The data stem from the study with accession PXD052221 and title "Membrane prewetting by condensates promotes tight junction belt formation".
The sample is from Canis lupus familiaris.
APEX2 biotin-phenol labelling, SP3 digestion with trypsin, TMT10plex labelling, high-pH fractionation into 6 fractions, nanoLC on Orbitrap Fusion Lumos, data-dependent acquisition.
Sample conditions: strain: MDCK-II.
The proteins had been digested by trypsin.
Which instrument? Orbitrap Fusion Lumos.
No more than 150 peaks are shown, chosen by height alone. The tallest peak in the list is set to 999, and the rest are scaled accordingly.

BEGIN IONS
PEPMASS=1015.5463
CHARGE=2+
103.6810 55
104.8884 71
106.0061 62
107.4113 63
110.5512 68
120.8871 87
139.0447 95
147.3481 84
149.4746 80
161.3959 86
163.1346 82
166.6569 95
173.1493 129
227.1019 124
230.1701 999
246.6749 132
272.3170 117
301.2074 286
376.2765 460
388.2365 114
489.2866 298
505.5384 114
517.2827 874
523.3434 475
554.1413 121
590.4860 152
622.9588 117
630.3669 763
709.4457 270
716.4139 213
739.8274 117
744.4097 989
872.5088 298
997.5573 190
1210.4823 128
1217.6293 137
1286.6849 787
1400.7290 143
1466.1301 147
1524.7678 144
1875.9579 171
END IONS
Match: [+229.1629]-ASELNPESTYSVFK[+229.1629], probability 99%
Mods: a TMT 6/10/11-plex tag on the N-terminus and a TMT 6/10/11-plex tag on K14
Elemental formula: C86[13C]8H146N18[15N]2O29
Explained intensity: 71%
Backbone bonds with an ion: 9 of 13
Neutral mass: 2029.078 Da
Order not shown by the fragments: P6-T9, S11-V12
Identified fragments:
y1	376.2765
y2	523.3434
y4	709.4457
y5	872.5088
y9	1286.6849
y10	1400.7290
b1	301.2074
b2	388.2365
b3	517.2827
b4	630.3669
b5	744.4097
a3	489.2866
a5	716.4139
internal PE	227.1019
cleaved tag	230.1701